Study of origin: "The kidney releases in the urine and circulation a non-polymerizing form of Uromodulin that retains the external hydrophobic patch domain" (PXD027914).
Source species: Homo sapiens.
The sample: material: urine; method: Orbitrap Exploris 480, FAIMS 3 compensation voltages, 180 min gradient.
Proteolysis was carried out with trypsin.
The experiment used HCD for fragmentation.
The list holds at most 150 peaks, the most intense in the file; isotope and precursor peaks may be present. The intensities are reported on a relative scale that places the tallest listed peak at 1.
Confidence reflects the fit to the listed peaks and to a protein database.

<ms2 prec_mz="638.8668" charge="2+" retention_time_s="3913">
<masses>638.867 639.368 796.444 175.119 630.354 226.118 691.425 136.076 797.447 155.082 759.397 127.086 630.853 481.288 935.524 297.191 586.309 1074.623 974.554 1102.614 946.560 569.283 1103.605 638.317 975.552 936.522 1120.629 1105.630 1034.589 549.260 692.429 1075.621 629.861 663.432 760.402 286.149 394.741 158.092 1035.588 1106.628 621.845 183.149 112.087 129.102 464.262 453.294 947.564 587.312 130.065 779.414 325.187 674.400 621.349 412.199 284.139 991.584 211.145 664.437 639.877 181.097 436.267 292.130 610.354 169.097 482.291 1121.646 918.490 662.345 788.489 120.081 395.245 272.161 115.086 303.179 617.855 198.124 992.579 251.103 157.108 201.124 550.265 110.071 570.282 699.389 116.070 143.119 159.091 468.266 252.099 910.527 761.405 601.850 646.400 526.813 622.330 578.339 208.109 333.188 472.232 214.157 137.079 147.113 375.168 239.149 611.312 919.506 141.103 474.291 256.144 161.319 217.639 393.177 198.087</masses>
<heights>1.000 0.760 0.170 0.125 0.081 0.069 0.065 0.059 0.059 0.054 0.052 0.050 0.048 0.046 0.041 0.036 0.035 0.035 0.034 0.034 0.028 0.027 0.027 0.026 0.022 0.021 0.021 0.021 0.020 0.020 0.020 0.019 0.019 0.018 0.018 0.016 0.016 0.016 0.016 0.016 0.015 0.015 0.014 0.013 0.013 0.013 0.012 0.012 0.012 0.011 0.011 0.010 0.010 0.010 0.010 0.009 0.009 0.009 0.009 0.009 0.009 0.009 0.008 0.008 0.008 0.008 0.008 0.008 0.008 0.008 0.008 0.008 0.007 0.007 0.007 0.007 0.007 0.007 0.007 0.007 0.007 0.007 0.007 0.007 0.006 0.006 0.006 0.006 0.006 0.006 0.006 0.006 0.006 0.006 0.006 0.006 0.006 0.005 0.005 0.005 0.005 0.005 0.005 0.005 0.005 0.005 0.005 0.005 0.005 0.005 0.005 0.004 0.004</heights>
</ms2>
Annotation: y1 = 175.119 | y2 = 303.179 | y4 = 586.309 | y5 = 699.389 | y6 = 796.444 | y10^2 = 610.354 | b2 = 155.082 | b3 = 226.118 | b4 = 325.187 | b5 = 481.288 | b6 = 578.339 | b7 = 691.425 | b8^2 = 394.741 | b9 = 974.554 | b10 = 1102.614 | y1-18 = 157.108 | y1-17 = 158.092 | y2-17 = 286.149 | y3-17 = 472.232 | y4-17 = 569.283 | y6-17 = 779.414 | y7-17 = 935.524 | y7-17^2 = 468.266 | y8-17 = 1034.589 | y9-17 = 1105.630 | b3-18 = 208.109 | b5-17 = 464.262 | b7-17 = 674.400 | a2 = 127.086 | a3 = 198.124 | a4 = 297.191 | a5 = 453.294 | a7 = 663.432 | a9 = 946.560 | a10 = 1074.623 | parent-18^2 = 629.861 | parent-17^2 = 630.354 | parent^2 = 638.867 | internal PA-28 = 141.103 | internal PA = 169.097 | internal PL-28 = 183.149 | internal PL = 211.145 | internal PW-28 = 256.144 | internal PW = 284.139 | internal PWQ = 412.199 | internal PLPWQ = 622.330 | imm. R-17 = 112.087 | imm. W = 159.091 | b8^2 13C = 395.245 | b5 13C = 482.291 | y4-17 13C = 570.282 | y4 13C = 587.312 | parent-17^2 13C = 630.853 | parent^2 13C = 639.368 | a7 13C = 664.437 | b7 13C = 692.429 | y6 13C = 797.447 | y7-17 13C = 936.522 | a9 13C = 947.564 | b9 13C = 975.552 | y8-17 13C = 1035.588 | a10 13C = 1075.621 | y9-17 13C = 1106.628
Best match: GPAVRPLPWQR
Match probability: 0.99
Modified residues: none; Chemical formula: C59H93N19O13; Monoisotopic mass: 1275.7200 Da; Error: -0.8 ppm; Matched intensity: 86%; Bonds covered: 10 of 10; Organism: Homo sapiens; Neutral mass: 1275.719 Da; Specificity: one end was not made by the enzyme; Residues the ladder does not order: none